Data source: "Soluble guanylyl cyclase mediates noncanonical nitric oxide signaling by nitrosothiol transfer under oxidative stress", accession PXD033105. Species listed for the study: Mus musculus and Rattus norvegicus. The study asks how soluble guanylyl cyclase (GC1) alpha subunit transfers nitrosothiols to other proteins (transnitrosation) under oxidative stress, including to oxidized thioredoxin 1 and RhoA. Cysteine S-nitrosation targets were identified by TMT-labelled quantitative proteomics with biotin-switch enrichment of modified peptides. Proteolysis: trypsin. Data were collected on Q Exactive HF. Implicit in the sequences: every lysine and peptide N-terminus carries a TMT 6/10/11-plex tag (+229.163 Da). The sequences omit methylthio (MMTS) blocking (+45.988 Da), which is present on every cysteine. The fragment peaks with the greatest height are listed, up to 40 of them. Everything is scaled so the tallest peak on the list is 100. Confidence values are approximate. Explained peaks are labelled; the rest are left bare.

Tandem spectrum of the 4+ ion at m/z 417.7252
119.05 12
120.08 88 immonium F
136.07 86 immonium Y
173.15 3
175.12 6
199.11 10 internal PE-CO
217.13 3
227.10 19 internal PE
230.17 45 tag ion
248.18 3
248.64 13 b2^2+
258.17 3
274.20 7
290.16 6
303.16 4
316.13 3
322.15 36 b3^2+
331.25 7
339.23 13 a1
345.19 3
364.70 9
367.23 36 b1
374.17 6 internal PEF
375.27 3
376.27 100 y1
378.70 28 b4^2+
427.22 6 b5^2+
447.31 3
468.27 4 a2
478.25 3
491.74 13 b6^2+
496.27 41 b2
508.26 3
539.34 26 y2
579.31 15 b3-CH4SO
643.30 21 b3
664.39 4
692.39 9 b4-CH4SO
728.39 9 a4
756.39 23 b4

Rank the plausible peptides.
HEM(+15.99)LPEFYK 99%

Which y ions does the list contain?
y1 and y2.

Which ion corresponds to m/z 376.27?
At m/z 376.27 the ion is y1, which denotes the last residue (K), charge 1+.

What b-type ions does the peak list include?
b1, b2, b3, b4, b5 and b6.